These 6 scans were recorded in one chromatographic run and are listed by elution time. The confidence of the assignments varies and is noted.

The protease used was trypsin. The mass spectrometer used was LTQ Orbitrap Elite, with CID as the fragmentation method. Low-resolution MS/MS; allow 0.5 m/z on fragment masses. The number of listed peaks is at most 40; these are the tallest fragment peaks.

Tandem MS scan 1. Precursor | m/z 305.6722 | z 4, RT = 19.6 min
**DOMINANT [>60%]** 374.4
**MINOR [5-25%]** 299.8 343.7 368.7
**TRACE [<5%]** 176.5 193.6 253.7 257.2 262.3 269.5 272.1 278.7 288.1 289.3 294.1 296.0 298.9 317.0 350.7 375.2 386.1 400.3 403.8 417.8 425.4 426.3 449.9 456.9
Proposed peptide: VAHILYHNPR
ID confidence: 99%
Formula: C56H86N18O13 | Error: -2.0 ppm | Share of listed intensity explained: 72% | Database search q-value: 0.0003
Explained peaks:
ion	m/z
y2	272.1
y5(2+)	343.7
y9-NH3(3+)	368.7
y9(3+)	374.4
y6(2+)	400.3
b7(2+)	417.8
y7(2+)	456.9

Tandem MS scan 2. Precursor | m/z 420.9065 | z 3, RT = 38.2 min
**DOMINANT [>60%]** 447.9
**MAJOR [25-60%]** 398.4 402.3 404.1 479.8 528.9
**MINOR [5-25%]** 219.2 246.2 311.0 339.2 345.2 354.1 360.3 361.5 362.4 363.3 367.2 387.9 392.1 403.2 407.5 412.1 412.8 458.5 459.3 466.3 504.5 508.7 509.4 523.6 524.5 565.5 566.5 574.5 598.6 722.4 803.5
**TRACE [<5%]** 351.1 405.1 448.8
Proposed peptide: NMVLQTTKGLR
ID confidence: 85%
Formula: C53H97N17O16S | Error: -3.4 ppm | Share of listed intensity explained: 14% | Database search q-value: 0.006 | Taxon: Homo sapiens
Explained peaks:
ion	m/z
b2	246.2
y3 or b3	345.2
y7(2+)	402.3
y9(2+)	508.7
y5	574.5
y7	803.5

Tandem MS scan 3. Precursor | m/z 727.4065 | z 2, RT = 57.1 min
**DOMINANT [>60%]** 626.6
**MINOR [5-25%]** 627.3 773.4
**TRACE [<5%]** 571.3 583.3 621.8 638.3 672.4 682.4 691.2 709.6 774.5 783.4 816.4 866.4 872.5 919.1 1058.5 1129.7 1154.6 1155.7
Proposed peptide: MAPPQISAEVLK(+42.01)K
ID confidence: 45%
Competing matches: MAPPQISAEVLKK(+42.01), 45%
Positional isomers that this scan does not fully resolve.
Explained peaks, assuming the first:
ion	m/z
y11(2+)	626.6

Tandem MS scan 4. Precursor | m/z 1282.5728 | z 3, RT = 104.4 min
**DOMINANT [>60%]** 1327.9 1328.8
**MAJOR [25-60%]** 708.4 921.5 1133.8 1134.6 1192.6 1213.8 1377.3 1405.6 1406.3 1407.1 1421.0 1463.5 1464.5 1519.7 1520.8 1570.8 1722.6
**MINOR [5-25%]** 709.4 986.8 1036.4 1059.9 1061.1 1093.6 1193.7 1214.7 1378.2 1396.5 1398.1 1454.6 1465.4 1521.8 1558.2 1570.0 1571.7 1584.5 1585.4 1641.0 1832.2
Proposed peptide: ALFAFEEIDGVDLC(+57.02)FFGMHVQEYGSDC(+57.02)PPPNQR
ID confidence: 90%
Formula: C171H245N43O53S3 | Error: +0.1 ppm | Share of listed intensity explained: 54% | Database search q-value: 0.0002 | Taxon: Homo sapiens
Explained peaks:
ion	m/z
y6	708.4
y6+i	709.4
b8	921.5
y17(2+)	986.8
b9	1036.4
y18(2+)	1059.9
b10	1093.6
y19(2+)	1133.8
b11	1192.6
b11+i	1193.7
y20(2+) or b21(2+)	1213.8
y22(2+)	1327.9
y23(2+)	1377.3
y24(2+)	1405.6
y25-NH3(2+) or y25-H2O(2+)	1454.6
y25(2+)	1463.5
y26(2+)	1519.7
b27(2+)	1570.0
y27(2+)	1584.5
y29(2+)	1722.6

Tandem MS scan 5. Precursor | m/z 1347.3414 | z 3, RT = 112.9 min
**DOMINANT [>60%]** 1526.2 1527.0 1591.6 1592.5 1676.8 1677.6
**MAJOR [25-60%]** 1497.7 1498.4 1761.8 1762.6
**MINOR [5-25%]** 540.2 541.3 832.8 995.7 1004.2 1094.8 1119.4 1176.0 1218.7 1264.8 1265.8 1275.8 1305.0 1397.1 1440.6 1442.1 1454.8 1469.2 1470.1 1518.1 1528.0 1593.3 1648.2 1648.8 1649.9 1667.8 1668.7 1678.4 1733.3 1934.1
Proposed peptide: SVNSMGLGIMGGGSLEEALTELETGRADAVVVLENDLHR
ID confidence: 99%
Formula: C169H283N49O61S2 | Error: +0.8 ppm | Share of listed intensity explained: 53% | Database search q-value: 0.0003
Explained peaks:
ion	m/z
y4	540.2
y15(2+)	832.8
y8	995.7
y18(2+)	1004.2
y9	1094.8
y20(2+)	1119.4
y21(2+)	1176.0
y11	1264.8
y11+i	1265.8
y23(2+)	1275.8
y25(2+)	1397.1
y26(2+)	1440.6
y27(2+)	1469.2
y28(2+)	1497.7
y29(2+)	1526.2
y30(2+)	1591.6
y31(2+)	1648.2
y32-NH3(2+) or y32-H2O(2+)	1667.8
y32(2+)	1676.8
y33(2+)	1733.3
y34(2+)	1761.8

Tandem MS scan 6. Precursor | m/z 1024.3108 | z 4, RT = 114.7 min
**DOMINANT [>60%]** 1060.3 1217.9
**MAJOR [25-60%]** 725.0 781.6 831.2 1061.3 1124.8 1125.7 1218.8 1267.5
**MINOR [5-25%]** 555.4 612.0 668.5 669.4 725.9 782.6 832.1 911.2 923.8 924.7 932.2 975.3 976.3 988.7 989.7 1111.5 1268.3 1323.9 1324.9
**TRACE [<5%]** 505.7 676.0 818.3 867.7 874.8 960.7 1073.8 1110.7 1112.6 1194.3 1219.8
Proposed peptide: AGHTC(+57.02)EAAVIVILILVWEGIPLSLADKLYSELTETLR
ID confidence: 90%
Formula: C187H305N45O55S | Error: -0.8 ppm | Share of listed intensity explained: 63% | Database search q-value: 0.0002 | Taxon: Homo sapiens
Explained peaks:
ion	m/z
b10(2+)	505.7
b11(2+)	555.4
b12(2+)	612.0
b13(2+)	668.5
b14(2+)	725.0
b15(2+)	781.6
b16(2+)	831.2
b17(2+)	923.8
y17(2+)	975.3
b18(2+)	988.7
y19(2+)	1060.3
b20(2+)	1073.8
y9	1111.5
y9+i	1112.6
y20(2+)	1124.8
y21(2+)	1217.9
y22(2+)	1267.5
y23(2+)	1323.9